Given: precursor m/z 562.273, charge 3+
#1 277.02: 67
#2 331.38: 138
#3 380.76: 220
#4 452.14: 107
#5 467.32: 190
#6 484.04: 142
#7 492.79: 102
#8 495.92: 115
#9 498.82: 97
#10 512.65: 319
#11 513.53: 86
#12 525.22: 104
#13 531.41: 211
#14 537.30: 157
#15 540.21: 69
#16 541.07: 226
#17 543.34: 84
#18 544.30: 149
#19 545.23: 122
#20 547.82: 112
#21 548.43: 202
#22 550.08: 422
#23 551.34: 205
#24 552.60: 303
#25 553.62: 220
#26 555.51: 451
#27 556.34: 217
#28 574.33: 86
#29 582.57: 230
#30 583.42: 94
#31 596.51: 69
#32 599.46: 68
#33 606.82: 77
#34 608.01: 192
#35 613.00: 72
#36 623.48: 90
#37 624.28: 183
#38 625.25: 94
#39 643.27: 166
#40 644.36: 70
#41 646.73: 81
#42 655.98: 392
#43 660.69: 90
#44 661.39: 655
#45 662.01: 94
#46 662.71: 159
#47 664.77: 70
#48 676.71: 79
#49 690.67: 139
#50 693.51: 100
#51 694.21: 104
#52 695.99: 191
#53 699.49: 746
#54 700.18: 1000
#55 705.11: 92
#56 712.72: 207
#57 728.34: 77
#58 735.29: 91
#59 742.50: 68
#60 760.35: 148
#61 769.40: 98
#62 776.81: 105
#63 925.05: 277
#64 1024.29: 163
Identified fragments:
- 277.02: b2+
- 331.38: y6++
- 380.76: y7++
- 512.65: b9++
- 531.41: y10++
- 548.43: y5+
- 613.00: y11++
- 624.28: b5+
- 625.25: b5+ iso1
- 643.27: y6-H2O+
- 661.39: y6+
- 676.71: b12++
- 705.11: y13++ or b13++
- 742.50: y7-H2O+
- 760.35: y7+
- 769.40: y14++
- 1024.29: b9+
Ranking:
  FEALYN(deam)GEVINTGEK 90%
Modifications: deamidation on N6; Bonds covered: 8 of 14; Taxon: Butyrivibrio fibrisolvens; Neutral mass: 1683.797 Da

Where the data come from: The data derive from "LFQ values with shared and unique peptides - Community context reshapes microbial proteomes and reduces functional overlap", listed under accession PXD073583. Sample details: medium: YCFA medium. Protein digestion was performed with trypsin. Fragmentation was carried out by CID. Fragment m/z values are accurate only to about 0.5.